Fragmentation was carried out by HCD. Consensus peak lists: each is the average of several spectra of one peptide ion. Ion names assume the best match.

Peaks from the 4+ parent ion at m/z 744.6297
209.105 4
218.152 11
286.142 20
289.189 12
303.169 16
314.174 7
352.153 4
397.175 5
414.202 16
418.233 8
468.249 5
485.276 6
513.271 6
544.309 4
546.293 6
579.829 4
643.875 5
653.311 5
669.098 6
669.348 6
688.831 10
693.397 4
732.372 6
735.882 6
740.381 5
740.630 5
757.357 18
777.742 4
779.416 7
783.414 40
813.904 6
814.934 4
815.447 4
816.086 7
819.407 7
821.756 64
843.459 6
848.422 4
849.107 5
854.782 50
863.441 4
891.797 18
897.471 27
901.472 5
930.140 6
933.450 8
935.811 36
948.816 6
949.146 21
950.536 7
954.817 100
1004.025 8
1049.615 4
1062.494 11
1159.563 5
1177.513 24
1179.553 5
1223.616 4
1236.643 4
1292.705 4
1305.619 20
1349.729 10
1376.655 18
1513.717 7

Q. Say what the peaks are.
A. HA internal 209.11, y2 218.15, b3 286.14, y3 289.19, b4-NH3 397.18, b4 414.20, y4 418.23, a5 485.28, b5 513.27, y5 546.29, y11^2 653.31, y12^2 688.83, y6 732.37, prec-NH3^4 740.38, prec-NH3^4+i 740.63, y13^2 757.36, y21^3 783.41, y14^2 813.90, y7 819.41, y22^3 821.76, y23^3 854.78, y15^2 863.44, y24^3 897.47, y8 933.45, y25^3 935.81, y26^3 954.82, y18^2 1004.03, y9 1062.49, y10 1177.51, y22-NH3^2 1223.62, y11 1305.62, b13 1349.73, y12 1376.66, y13 1513.72

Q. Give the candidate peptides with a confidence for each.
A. LGDQVDGQRPLAVIHAKDENSWQEAAK (0.99)